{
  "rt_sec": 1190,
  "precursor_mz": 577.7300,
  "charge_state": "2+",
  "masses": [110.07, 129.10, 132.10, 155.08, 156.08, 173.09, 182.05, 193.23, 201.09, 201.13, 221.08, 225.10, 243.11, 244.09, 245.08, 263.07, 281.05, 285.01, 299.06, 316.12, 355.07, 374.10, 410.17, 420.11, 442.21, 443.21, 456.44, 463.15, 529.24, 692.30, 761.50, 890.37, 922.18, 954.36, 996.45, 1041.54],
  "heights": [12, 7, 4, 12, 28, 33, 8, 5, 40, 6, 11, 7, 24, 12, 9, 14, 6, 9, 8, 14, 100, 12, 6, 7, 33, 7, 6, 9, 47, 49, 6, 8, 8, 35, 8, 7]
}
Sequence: AEDM[Oxidation]YSAQSH (high, 90%)
Formula: C46H67N13O20S | Theoretical neutral mass: 1153.4346 Da | Precursor error: +9.4 ppm | Bonds covered: 7 of 9 | Source protein: G-protein coupled receptor family C group 5 member C (GPRC5C, Q9NQ84) | Taxon: Homo sapiens | Observed mass: 1153.445 Da | Order not shown by the fragments: A1-E2, A7-Q8
What each peak is: y6 (692.30) | y5 (529.24) | b2 (201.09) | y8 (954.36) | y4 (442.21) | a2 (173.09) | y1 (156.08) | y2 (243.11) | internal-DM[Oxidation] (263.07) | b3 (316.12) | H immonium (110.07) | internal-ED (245.08) | b4 (463.15) | y8-CH4SO (890.37) | y2-H2O (225.10)

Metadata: The biological source of the sample is Homo sapiens. The fragmentation method was HCD.